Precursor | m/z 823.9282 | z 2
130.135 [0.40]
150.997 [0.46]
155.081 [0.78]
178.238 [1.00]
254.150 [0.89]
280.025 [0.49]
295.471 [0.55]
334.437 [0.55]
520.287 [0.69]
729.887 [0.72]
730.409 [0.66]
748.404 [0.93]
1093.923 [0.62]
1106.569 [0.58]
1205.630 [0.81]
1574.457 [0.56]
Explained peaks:
mz,ion
520.29,y4
729.89,y13 2+
748.40,y6
1106.57,y9
1205.63,y10
Sequence: TSPGVVNMILDMIEK
Confidence: 90%
PTMs: none
Monoisotopic mass: 1645.8419 Da
Error: -0.0 ppm
Backbone bonds with an ion: 5 of 14
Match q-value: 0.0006

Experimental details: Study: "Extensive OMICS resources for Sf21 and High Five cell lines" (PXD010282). Species in the dataset: Spodoptera frugiperda and Trichoplusia ni. Sample conditions: strain: High Five; material: cells; extract: tryptic peptides, high pH reversed-phase prefractionated; method: MaxQuant Andromeda peak list, HCD FTMS. Digestion enzyme: trypsin. Multiply charged fragments may be listed at their singly charged m/z, since the data were charge-deconvoluted.